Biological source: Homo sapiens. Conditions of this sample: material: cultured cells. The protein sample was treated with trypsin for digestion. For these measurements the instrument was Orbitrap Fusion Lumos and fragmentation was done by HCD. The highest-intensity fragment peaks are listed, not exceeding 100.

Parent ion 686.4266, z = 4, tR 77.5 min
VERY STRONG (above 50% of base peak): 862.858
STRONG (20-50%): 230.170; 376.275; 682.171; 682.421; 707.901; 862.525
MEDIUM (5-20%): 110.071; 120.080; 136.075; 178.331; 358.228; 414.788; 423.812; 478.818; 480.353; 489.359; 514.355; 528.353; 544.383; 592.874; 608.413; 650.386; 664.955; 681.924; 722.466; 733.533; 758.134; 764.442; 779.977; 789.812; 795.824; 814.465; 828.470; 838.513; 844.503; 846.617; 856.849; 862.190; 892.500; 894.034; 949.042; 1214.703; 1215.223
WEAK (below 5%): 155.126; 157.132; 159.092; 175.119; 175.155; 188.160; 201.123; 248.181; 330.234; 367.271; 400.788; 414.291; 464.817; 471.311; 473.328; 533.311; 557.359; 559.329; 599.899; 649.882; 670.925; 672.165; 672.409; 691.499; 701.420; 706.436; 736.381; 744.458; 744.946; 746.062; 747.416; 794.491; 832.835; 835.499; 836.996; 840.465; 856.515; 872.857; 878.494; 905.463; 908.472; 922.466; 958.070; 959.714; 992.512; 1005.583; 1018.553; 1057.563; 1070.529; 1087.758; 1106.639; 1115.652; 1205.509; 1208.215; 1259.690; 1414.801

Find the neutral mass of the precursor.
The expression (m/z − 1.00728) × 4 evaluates to 2741.677 Da.

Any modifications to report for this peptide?
The answer is yes: a TMT 6/10/11-plex tag on the N-terminus, a TMT 6/10/11-plex tag on K3, a TMT 6/10/11-plex tag on K14 and a TMT 6/10/11-plex tag on K15.

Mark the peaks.
- 376.275: y1 +K[TMT6plex]
- 733.533: y2 +K[TMT6plex]
- 367.271: y2(2+)
- 846.617: y3 +L
- 423.812: y3(2+)
- 480.353: y4(2+) +L
- 1087.758: y5 +Q
- 544.383: y5(2+)
- 608.413: y6(2+) +Q
- 664.955: y7(2+) +I
- 722.466: y8(2+) +D
- 779.977: y9(2+) +D
- 844.503: y10(2+) +E
- 894.034: y11(2+) +V
- 958.070: y12(2+) +Q
- 758.134: y13(3+) +K[TMT6plex]
- 795.824: y14(3+) +I
- 358.228: b1 +[TMT6plex]-Q
- 471.311: b2 +I
- 414.788: b3(2+) +K[TMT6plex]
- 478.818: b4(2+) +Q
- 528.353: b5(2+) +V
- 592.874: b6(2+) +E
- 650.386: b7(2+) +D
- 1414.801: b8 +D
- 707.901: b8(2+)
- 764.442: b9(2+) +I
- 828.470: b10(2+) +Q
- 892.500: b11(2+) +Q
- 949.042: b12(2+) +L
- 1005.583: b13(2+) +L
- 789.812: b14(3+) +K[TMT6plex]
- 599.899: y6-NH3(2+)
- 835.499: y10-H2O(2+)
- 330.234: a1
- 681.924: parent-H2O(4+)
- 682.171: parent-NH3(4+)
- 230.170: whole tag
- 682.421: parent-NH3(4+) M+1

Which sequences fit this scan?
[TMT6plex]-QIK[TMT6plex]QVEDDIQQLLK[TMT6plex]K[TMT6plex]
Confidence: 99%

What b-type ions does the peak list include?
b1, b2, b3, b4, b5, b6, b7, b8, b9, b10, b11, b12, b13 and b14.

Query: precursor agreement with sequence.
Taking 686.4279 as the calculated m/z, the error equals -1.9 ppm.